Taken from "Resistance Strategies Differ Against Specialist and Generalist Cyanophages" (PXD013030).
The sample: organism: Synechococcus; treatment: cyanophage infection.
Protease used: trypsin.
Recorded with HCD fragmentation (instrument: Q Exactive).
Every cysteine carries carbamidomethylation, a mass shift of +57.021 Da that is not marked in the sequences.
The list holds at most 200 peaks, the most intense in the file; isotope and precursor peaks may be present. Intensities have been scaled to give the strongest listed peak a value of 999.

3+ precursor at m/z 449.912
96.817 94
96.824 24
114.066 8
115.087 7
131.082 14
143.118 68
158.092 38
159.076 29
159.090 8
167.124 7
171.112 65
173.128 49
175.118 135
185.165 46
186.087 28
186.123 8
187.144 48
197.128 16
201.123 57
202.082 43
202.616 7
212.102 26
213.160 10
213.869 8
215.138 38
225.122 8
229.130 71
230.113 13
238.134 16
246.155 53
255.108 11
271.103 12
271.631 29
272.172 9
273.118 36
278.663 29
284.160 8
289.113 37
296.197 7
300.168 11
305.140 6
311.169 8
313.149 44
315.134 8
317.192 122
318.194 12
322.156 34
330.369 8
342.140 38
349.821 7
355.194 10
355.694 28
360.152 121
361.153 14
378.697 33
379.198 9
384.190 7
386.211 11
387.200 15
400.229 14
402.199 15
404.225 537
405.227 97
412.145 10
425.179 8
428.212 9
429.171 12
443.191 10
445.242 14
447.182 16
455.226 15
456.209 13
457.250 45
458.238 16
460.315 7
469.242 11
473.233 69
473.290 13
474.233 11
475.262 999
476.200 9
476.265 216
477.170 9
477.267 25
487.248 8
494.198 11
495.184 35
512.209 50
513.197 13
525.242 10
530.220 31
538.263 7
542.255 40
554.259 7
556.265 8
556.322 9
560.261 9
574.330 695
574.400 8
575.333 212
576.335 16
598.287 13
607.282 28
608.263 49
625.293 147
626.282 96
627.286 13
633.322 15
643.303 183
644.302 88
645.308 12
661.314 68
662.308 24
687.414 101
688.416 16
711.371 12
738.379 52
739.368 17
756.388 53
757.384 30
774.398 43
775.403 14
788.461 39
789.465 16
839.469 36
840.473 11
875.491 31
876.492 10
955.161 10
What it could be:
1. ISSNASTIVASAAR	0.99
Chemical formula: C55H98N18O21
Intensity explained: 79%
Bonds covered: 11 of 13
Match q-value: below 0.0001
Stretches of unproven order: I1-S2, S3-N4
Peak annotations: [(131.082, "int(AS-CO)"), (143.118, "int(VA-CO)"), (158.092, "y1-NH3"), (159.076, "int(AS)"), (171.112, "int(VA)"), (173.128, "a2"), (175.118, "y1"), (185.165, "int(IV-CO)"), (186.087, "int(NA)"), (187.144, "int(TI-CO)"), (197.128, "int(TI-H2O)"), (201.123, "b2"), (202.082, "int(SN)"), (202.616, "y4++"), (212.102, "int(ASA-H2O)"), (213.160, "int(IV)"), (215.138, "int(TI)"), (229.130, "y2-NH3"), (230.113, "int(ASA)"), (238.134, "y5++"), (246.155, "y2"), (255.108, "int(SNA-H2O)"), (271.103, "int(SSN-H2O)"), (273.118, "int(SNA)"), (278.663, "y6-H2O++"), (289.113, "int(SSN)"), (300.168, "y3-NH3"), (317.192, "y3"), (318.194, "y3 M+1"), (360.152, "int(SSNA)"), (361.153, "int(SSNA) M+1"), (384.190, "b4-H2O"), (386.211, "y4-H2O"), (387.200, "y4-NH3"), (402.199, "b4"), (404.225, "y4"), (405.227, "y4 M+1"), (445.242, "a5"), (455.226, "b5-H2O"), (456.209, "b5-NH3"), (457.250, "y5-H2O"), (458.238, "y5-NH3"), (473.233, "b5"), (474.233, "b5 M+1"), (475.262, "y5"), (476.265, "y5 M+1"), (477.267, "y5 M+2"), (542.255, "b6-H2O"), (556.322, "y6-H2O"), (560.261, "b6"), (574.330, "y6"), (575.333, "y6 M+1"), (576.335, "y6 M+2"), (633.322, "a7"), (643.303, "b7-H2O"), (644.302, "b7-H2O M+1"), (645.308, "b7-H2O M+2"), (661.314, "b7"), (687.414, "y7"), (688.416, "y7 M+1"), (756.388, "b8-H2O"), (774.398, "b8"), (775.403, "b8 M+1"), (788.461, "y8"), (789.465, "y8 M+1"), (875.491, "y9"), (876.492, "y9 M+1")]